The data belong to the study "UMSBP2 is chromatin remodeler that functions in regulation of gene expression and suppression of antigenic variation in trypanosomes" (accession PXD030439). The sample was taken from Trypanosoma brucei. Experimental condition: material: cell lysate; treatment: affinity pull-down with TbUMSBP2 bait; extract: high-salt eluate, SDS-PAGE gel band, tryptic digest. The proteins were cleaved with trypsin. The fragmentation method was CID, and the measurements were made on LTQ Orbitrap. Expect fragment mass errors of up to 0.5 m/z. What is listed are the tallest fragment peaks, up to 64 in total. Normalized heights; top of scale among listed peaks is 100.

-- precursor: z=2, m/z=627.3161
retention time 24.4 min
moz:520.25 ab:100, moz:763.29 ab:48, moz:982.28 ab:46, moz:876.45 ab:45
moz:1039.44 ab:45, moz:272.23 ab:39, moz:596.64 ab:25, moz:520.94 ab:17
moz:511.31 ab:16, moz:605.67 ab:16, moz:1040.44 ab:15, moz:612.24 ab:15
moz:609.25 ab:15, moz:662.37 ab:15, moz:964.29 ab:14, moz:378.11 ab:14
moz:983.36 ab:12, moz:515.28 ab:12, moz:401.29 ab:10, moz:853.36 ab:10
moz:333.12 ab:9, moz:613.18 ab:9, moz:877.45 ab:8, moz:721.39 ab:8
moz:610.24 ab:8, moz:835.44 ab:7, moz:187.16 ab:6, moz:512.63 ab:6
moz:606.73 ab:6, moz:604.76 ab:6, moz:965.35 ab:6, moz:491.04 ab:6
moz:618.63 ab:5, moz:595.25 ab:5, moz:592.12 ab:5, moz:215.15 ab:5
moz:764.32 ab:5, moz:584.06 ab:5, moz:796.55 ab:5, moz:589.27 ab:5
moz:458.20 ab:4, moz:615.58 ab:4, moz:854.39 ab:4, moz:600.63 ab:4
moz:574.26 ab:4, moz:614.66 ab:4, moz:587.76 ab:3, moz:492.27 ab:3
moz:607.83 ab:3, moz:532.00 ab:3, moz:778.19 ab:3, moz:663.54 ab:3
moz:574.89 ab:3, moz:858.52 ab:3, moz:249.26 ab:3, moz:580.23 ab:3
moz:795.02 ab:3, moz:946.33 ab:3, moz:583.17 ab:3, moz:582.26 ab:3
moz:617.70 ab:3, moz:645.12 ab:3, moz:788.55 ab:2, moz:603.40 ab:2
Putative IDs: {"TLYITM[+15.9949]GGEPR": "secure"}
Mods: oxidation on M6
Theoretical neutral mass: 1252.6122 Da
Error: +4.4 ppm
Explained intensity: 70%
Bond coverage: 8 of 10
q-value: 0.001
Observed mass: 1252.618 Da
Marked peaks:
y2 +PR 272.23
y3 +E 401.29
y4 +G 458.20
y5 +G 515.28
y6 +M[+15.9949] 662.37
y7 +T 763.29
y8 +I 876.45
y9 +Y 1039.44
y9(2+) 520.25
b2 +TL 215.15
b3 +Y 378.11
b7 796.55
b8 +G 853.36
b9 +E 982.28
y8-H2O 858.52
y9-H2O(2+) 511.31
b5-H2O 574.26
b6-H2O 721.39
b8-H2O 835.44
b9-H2O 964.29
a2 187.16
y6 13C 663.54
y7 13C 764.32
b8 13C 854.39
y8 13C 877.45
b9-H2O 13C 965.35
b9 13C 983.36
y9 13C 1040.44